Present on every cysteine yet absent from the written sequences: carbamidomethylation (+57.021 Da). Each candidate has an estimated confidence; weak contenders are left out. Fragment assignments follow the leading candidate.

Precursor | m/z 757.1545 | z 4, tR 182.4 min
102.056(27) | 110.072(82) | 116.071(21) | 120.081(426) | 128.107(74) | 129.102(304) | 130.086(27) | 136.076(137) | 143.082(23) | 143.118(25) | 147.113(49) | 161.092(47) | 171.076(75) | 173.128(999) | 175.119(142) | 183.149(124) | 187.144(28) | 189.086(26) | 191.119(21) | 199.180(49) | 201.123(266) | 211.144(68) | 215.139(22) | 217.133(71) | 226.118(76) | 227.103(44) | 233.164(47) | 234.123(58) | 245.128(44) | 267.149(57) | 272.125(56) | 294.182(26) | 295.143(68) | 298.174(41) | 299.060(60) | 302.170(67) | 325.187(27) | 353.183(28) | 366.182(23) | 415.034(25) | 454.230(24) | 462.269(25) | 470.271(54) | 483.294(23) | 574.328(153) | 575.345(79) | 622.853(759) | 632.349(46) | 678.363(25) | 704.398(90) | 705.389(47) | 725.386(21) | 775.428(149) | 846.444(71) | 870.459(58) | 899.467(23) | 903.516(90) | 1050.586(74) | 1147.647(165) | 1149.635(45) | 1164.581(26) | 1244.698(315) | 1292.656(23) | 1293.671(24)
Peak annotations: 102.056 (imm. E), 120.081 (imm. F), 161.092 (int. TS-CO), 171.076 (int. TS-H2O), 173.128 (a2), 175.119 (y1), 183.149 (int. PL-CO), 187.144 (int. IT-CO), 189.086 (int. TS), 201.123 (b2), 211.144 (int. PL), 215.139 (int. IT), 217.133 (int. PF-CO), 227.103 (int. EP), 245.128 (int. PF), 267.149 (int. FF-CO), 295.143 (int. FF), 298.174 (int. PLS), 302.170 (b3), 366.182 (int. FFA), 462.269 (y4), 483.294 (int. PLSGK), 574.328 (y10(2+)), 575.345 (y5), 622.853 (y11(2+)), 678.363 (y12-H2O(2+)), 704.398 (y6), 775.428 (y7), 903.516 (y8), 1050.586 (y9), 1147.647 (y10), 1244.698 (y11)
ID: SITSTPLSGKESVFFAEPPFKAEISSIR [probable, 90%]
Calculated monoisotopic mass: 3024.5808 Da; Precursor mass error: +2.7 ppm; Explained intensity: 73%; Bonds covered: 11 of 27; Species: Homo sapiens; Neutral mass: 3024.589 Da; Residues the ladder does not order: S1-I2, S4-E17, S25-I27

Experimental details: The origin of the sample is Homo sapiens. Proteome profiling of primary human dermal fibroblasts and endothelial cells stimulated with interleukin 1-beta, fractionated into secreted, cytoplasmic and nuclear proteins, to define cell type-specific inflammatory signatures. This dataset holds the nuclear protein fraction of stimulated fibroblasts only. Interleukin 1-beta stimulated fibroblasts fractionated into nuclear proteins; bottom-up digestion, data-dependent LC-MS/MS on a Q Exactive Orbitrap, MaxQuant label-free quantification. Recorded for this sample: material: fibroblast cells; treatment: interleukin 1-beta; extract: nuclear protein fraction; method: data-dependent LC-MS/MS, Q Exactive, label-free. The digestion used trypsin. Ions fragmented via HCD.